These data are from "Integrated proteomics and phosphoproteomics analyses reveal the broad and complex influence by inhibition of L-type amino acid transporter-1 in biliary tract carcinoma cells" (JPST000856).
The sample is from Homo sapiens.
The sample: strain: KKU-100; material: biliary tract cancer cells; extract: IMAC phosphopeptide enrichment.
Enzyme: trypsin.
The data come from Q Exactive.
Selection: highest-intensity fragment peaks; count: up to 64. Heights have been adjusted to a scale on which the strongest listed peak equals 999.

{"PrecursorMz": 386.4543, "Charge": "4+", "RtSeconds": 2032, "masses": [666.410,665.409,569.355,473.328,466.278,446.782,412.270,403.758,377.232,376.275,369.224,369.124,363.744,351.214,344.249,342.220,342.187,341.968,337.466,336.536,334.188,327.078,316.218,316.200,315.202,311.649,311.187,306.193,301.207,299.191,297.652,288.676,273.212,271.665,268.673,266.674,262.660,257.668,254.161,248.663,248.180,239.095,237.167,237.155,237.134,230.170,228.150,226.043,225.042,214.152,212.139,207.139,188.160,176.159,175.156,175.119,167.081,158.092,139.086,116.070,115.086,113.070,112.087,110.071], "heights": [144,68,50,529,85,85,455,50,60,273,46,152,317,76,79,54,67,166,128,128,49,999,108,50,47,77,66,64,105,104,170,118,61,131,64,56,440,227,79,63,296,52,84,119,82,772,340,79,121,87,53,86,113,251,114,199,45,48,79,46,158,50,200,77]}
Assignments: 376.275 (y1 +K(+229.16)); 473.328 (y2 +P); 237.167 (y2++); 363.744 (y4++ +PR); 412.270 (y5++ +P); 403.758 (y5-NH3++); 446.782 (y6-H3PO4++); 228.150 (b2-H3PO4++); 311.649 (b3-H3PO4++); 351.214 (int PPR); 112.087 (imm R-NH3); 230.170 (whole tag)
Best match: (+229.16)-S(+79.97)RS(+79.97)PPRPK(+229.16) (99%)
Elemental formula: C55[13C]8H111N17[15N]2O21P2
Calculated mass: 1541.7886 Da
Precursor mass error: -0.3 ppm
Matched intensity: 34%
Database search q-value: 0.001
From protein: Splicing factor Cactin (CACTIN, Q8WUQ7)
Species: Homo sapiens
Measured neutral mass: 1541.788 Da
Stretches of unproven order: S1-S3, P5-R6